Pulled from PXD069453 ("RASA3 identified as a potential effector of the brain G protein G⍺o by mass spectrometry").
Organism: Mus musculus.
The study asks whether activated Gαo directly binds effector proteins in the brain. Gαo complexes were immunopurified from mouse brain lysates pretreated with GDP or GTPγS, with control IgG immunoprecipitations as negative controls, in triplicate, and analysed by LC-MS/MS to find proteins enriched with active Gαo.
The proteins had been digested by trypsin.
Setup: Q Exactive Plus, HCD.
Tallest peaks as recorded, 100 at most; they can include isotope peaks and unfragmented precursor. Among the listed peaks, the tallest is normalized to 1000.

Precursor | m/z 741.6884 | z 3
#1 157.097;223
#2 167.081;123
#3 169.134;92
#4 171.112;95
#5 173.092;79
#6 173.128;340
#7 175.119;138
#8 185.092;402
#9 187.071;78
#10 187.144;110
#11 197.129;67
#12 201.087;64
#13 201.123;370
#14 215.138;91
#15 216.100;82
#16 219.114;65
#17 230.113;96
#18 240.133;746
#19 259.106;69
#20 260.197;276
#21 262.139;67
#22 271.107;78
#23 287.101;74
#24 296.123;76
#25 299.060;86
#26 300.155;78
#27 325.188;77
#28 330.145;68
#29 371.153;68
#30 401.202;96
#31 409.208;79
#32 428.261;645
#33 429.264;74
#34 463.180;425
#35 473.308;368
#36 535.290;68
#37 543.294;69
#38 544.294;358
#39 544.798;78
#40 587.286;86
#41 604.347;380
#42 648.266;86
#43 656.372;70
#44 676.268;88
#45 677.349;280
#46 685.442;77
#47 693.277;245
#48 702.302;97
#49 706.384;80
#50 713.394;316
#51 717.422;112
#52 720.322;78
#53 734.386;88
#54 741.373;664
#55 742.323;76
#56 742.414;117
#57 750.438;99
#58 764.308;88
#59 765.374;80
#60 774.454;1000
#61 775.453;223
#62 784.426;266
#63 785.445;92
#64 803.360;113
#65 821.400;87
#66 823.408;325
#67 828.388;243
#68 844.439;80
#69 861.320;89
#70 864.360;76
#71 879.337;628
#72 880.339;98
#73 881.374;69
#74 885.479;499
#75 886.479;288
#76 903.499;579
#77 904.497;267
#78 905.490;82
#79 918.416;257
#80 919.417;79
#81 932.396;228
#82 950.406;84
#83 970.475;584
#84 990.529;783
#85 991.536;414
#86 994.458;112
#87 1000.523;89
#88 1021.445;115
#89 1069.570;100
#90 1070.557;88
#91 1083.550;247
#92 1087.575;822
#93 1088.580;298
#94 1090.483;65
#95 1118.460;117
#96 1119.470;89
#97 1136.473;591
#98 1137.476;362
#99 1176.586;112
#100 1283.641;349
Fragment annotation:
- internal PS-CO, 157.097
- internal PS-H2O, 167.081
- internal GL, 171.112
- internal EA-CO, 173.092
- internal PS, 185.092
- internal AD, 187.071
- internal EA, 201.087
- b(2)-H2O+, 240.133
- y(2)+, 260.197
- internal EGL, 300.155
- internal ADPS, 371.153
- internal PSYD, 463.180
- y(4)+, 473.308
- y(10)-H2O++, 535.290
- y(10)++, 544.294
- y(10)++ iso1, 544.798
- b(5)-H2O+, 587.286
- y(5)+, 604.347
- internal PSYDTE, 693.277
- b(6)-H2O+, 702.302
- b(6)+, 720.322
- y(7)+, 774.454
- y(7)+ iso1, 775.453
- b(7)-H2O+, 803.360
- y(8)-H2O+, 885.479
- y(8)-H2O+ iso1, 886.479
- y(8)+, 903.499
- y(8)+ iso1, 904.497
- b(8)-H2O+, 932.396
- b(8)+, 950.406
- y(9)+, 990.529
- y(9)+ iso1, 991.536
- b(9)+, 1021.445
- y(10)-H2O+, 1069.570
- y(10)-NH3+, 1070.557
- y(10)+, 1087.575
- y(10)+ iso1, 1088.580
- b(10)-H2O+, 1118.460
- b(10)-H2O+ iso1, 1119.470
- b(10)+, 1136.473
- b(10)+ iso1, 1137.476
Candidate: EKPSYDTEADPSEGLMNVLK
Confidence in the match: very strong, 99%
Calculated monoisotopic mass: 2222.0413 Da | Error: +0.9 ppm | Share of listed intensity explained: 55% | Cleavages seen: 10 of 19 | Source protein: Calcyclin-binding protein (Cacybp, Q9CXW3) | Residues: 178-197